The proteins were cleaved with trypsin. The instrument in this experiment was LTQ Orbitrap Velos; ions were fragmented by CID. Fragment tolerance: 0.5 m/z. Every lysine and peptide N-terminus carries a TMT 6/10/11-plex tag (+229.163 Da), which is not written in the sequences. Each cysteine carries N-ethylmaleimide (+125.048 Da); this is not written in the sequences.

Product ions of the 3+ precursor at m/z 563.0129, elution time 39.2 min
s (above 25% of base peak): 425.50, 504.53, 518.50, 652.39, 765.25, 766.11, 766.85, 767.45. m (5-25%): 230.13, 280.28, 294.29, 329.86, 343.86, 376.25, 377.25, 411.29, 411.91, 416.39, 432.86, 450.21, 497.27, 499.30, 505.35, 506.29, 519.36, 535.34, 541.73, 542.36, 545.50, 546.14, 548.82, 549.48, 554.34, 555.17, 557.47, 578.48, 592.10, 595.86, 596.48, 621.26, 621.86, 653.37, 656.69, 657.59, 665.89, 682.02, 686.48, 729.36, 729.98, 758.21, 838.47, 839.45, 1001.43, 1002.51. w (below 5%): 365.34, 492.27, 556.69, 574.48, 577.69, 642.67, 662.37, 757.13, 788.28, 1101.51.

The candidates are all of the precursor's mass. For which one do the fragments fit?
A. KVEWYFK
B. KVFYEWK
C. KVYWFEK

Option C. In terms of matched b and y ions, the counts are 6 for A, 7 for B and 12 for C.

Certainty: confident, 99%
Ions assigned: b1 2+ at 294.29, b2 2+ at 343.86, y1 at 376.25, b3 2+ at 425.50, b4 2+ at 518.50, b5 2+ at 592.10, y3 at 652.39, y3 13C at 653.37, b6 2+ at 656.69, b2 at 686.48, y4 at 838.47, y5 at 1001.43